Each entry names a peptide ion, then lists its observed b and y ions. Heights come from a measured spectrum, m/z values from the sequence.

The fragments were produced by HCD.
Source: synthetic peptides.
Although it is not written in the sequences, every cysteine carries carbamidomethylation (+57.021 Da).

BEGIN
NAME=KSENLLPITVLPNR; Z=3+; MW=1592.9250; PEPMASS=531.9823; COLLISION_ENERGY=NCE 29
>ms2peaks
175.119 : 8 = y1
193.611 : 2 = y3(2+)
250.153 : 3 = y4(2+)
286.656 : 2 = b5(2+)
343.198 : 10 = b6(2+)
386.215 : 86 = y3
391.724 : 7 = b7(2+)
455.279 : 15 = y8(2+)
459.220 : 12 = b4
498.790 : 5 = b9(2+)
499.299 : 55 = y4
572.304 : 52 = b5
598.367 : 44 = y5
685.388 : 98 = b6
699.415 : 100 = y6
812.499 : 19 = y7
895.525 : 16 = b8
909.552 : 52 = y8
996.572 : 11 = b9
1095.641 : 8 = b10
END

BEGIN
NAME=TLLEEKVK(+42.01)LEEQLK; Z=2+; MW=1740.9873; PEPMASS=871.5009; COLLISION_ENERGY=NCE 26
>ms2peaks
147.113 : 43 = y1
215.139 : 100 = b2
260.197 : 19 = y2
328.223 : 16 = b3
388.255 : 17 = y3
457.266 : 20 = b4
517.298 : 32 = y4
578.850 : 14 = y9(2+)
586.308 : 14 = b5
646.341 : 23 = y5
759.425 : 64 = y6
764.435 : 85 = y12(2+)
813.472 : 24 = b7
929.530 : 99 = y7
983.577 : 23 = b8
1028.599 : 47 = y8
1156.694 : 51 = y9
1225.704 : 16 = b10
1285.736 : 55 = y10
1354.746 : 22 = b11
END

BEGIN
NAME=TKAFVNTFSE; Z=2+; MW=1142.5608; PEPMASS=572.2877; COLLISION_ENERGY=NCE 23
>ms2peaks
148.060 : 36 = y1
230.150 : 17 = b2
235.092 : 100 = y2
301.187 : 5 = b3
381.711 : 6 = b7(2+)
382.161 : 15 = y3
448.255 : 18 = b4
455.245 : 2 = b8(2+)
483.209 : 8 = y4
498.761 : 15 = b9(2+)
547.324 : 38 = b5
597.251 : 21 = y5
661.367 : 9 = b6
696.320 : 10 = y6
762.414 : 21 = b7
843.388 : 2 = y7
909.483 : 43 = b8
996.515 : 22 = b9
END

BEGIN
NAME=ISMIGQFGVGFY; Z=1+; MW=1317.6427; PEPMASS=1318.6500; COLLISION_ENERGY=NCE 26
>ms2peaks
329.150 : 4 = y2
332.164 : 11 = b3
386.171 : 6 = y3
445.248 : 8 = b4
485.239 : 10 = y4
502.269 : 7 = b5
542.261 : 12 = y5
630.328 : 33 = b6
689.329 : 85 = y6
777.396 : 71 = b7
817.388 : 30 = y7
834.418 : 44 = b8
874.409 : 46 = y8
933.486 : 100 = b9
987.493 : 25 = y9
990.508 : 41 = b10
1118.534 : 17 = y10
1137.576 : 47 = b11
END

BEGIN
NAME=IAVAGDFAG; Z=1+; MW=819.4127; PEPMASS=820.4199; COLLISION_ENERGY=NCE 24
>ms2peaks
185.128 : 4 = b2
284.197 : 10 = b3
355.234 : 13 = b4
412.255 : 7 = b5
466.193 : 11 = y5
527.282 : 41 = b6
537.230 : 39 = y6
636.299 : 19 = y7
674.351 : 71 = b7
745.388 : 100 = b8
END

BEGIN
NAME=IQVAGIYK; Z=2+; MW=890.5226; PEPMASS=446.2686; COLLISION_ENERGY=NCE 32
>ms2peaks
147.113 : 19 = y1
242.150 : 66 = b2
276.163 : 3 = y5(2+)
310.176 : 78 = y2
341.218 : 20 = b3
423.260 : 8 = y3
469.277 : 7 = b5
480.282 : 28 = y4
551.319 : 50 = y5
650.387 : 100 = y6
778.446 : 28 = y7
END

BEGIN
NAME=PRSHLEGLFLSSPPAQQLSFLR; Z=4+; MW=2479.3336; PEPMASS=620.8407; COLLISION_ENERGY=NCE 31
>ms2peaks
175.119 : 21 = y1
288.203 : 5 = y2
360.693 : 6 = b6(2+)
389.204 : 16 = b7(2+)
435.271 : 11 = y3
445.746 : 42 = b8(2+)
446.256 : 22 = y7(2+)
478.252 : 6 = b4
519.280 : 72 = b9(2+)
522.303 : 58 = y4
530.301 : 12 = y9(2+)
575.822 : 45 = b10(2+)
578.827 : 100 = y10(2+)
591.336 : 6 = b5
619.338 : 19 = b11(2+)
635.388 : 40 = y5
662.854 : 34 = b12(2+)
711.380 : 10 = b13(2+)
720.379 : 7 = b6
759.907 : 4 = b14(2+)
763.446 : 46 = y6
777.400 : 7 = b7
795.425 : 10 = b15(2+)
795.936 : 15 = y14(2+)
859.455 : 8 = b16(2+)
890.484 : 17 = b8
891.505 : 27 = y7
923.484 : 7 = b17(2+)
945.510 : 4 = y17(2+)
962.542 : 16 = y8
1037.553 : 10 = b9
1059.595 : 33 = y9
1156.647 : 5 = y10
1324.701 : 6 = b12
END

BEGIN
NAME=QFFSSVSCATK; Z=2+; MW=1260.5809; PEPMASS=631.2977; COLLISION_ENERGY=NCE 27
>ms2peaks
147.113 : 8 = y1
248.160 : 5 = y2
276.134 : 30 = b2
319.198 : 8 = y3
423.203 : 14 = b3
479.228 : 11 = y4
493.734 : 8 = y9(2+)
566.260 : 65 = y5
567.268 : 11 = y10(2+)
665.329 : 35 = y6
752.361 : 62 = y7
839.393 : 100 = y8
986.461 : 89 = y9
1133.530 : 8 = y10
END

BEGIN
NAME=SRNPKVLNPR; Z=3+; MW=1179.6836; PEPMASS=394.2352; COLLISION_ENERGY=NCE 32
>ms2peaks
175.119 : 25 = y1
244.140 : 17 = b2
272.172 : 28 = y2
292.169 : 6 = b5(2+)
341.703 : 21 = b6(2+)
358.183 : 94 = b3
386.215 : 30 = y3
398.245 : 2 = b7(2+)
455.236 : 10 = b4
499.299 : 100 = y4
583.331 : 41 = b5
598.367 : 74 = y5
682.399 : 4 = b6
726.462 : 5 = y6
END

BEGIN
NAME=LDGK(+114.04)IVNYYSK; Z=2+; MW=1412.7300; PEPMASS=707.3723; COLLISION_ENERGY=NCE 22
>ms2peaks
147.113 : 8 = y1
229.118 : 8 = b2
234.145 : 19 = y2
397.208 : 19 = y3
528.278 : 35 = b4
560.271 : 17 = y4
564.806 : 11 = y8(2+)
593.317 : 100 = y9(2+)
634.320 : 2 = b10(2+)
641.362 : 36 = b5
650.830 : 39 = y10(2+)
674.314 : 40 = y5
740.430 : 28 = b6
773.383 : 59 = y6
854.473 : 6 = b7
886.467 : 62 = y7
1017.536 : 12 = b8
1128.605 : 3 = y8
1180.600 : 12 = b9
1185.626 : 12 = y9
1267.632 : 5 = b10
1300.653 : 5 = y10
END